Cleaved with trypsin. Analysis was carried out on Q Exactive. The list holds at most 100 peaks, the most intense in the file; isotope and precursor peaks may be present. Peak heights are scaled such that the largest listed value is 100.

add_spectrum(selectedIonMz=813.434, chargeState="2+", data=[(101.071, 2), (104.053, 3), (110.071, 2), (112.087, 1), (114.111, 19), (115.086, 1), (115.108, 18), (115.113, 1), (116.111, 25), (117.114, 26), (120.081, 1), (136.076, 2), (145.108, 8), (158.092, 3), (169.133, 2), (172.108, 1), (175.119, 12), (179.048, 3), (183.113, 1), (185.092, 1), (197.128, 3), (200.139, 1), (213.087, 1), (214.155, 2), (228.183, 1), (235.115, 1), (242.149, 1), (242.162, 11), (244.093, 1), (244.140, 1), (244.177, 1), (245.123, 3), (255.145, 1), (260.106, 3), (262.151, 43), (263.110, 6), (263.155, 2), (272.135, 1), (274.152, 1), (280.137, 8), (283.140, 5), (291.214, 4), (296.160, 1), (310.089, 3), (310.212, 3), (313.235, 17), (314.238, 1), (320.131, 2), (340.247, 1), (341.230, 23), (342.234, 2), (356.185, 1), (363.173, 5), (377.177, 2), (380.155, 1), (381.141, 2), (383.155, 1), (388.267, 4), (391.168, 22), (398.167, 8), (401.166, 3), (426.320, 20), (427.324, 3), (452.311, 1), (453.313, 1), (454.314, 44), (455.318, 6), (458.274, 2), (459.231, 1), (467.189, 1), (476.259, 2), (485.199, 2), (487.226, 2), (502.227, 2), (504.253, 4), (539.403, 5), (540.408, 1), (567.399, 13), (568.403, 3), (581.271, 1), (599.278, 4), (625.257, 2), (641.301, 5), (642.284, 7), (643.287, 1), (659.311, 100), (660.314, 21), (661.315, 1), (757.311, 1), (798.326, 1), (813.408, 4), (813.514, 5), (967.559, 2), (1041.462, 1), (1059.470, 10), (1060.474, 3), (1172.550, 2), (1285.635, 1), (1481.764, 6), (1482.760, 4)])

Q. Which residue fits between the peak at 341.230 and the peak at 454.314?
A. That is a gap of 113.084, so it matches leucine or isoleucine (L/I) (residue mass 113.084).

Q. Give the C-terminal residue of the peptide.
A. Arginine [R].

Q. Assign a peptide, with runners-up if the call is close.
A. {"(itraq4)-PVLLPSTDPGQDSR": "almost certain, 99%"}

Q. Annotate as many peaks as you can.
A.
immonium Q 101.07
immonium R-NH3 112.09
reporter 114.11
reporter 115.11
reporter 115.11
reporter 116.11
reporter 117.11
whole tag 145.11
y1-NH3 158.09
y1 175.12
internal-PS 185.09
internal-DP 213.09
b1 242.16
internal-QD 244.09
y2-H2O 244.14
y2-NH3 245.12
y2 262.15
y2 isotope 263.16
internal-PGQ 283.14
a2 313.24
a2 isotope 314.24
b2 341.23
b2 isotope 342.23
y3 377.18
internal-DPGQ 398.17
internal-PSTD 401.17
a3 426.32
a3 isotope 427.32
b3 454.31
b3 isotope 455.32
internal-PGQDS 485.20
y4-H2O 487.23
a4 539.40
a4 isotope 540.41
b4 567.40
b4 isotope 568.40
y6-H2O 641.30
y6-NH3 642.28
y6-NH3 isotope 643.29
y6 659.31
y6 isotope 660.31
y6 2nd isotope 661.32
y7-NH3 757.31
b8 967.56
y10-H2O 1041.46
y10 1059.47
y10 isotope 1060.47
y11 1172.55
y12 1285.64

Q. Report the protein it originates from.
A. Tektin-like protein 1 (Tektl1, Q9D4K7), residues 2 to 15.

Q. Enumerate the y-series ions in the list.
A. y1, y2, y3, y6, y10, y11 and y12.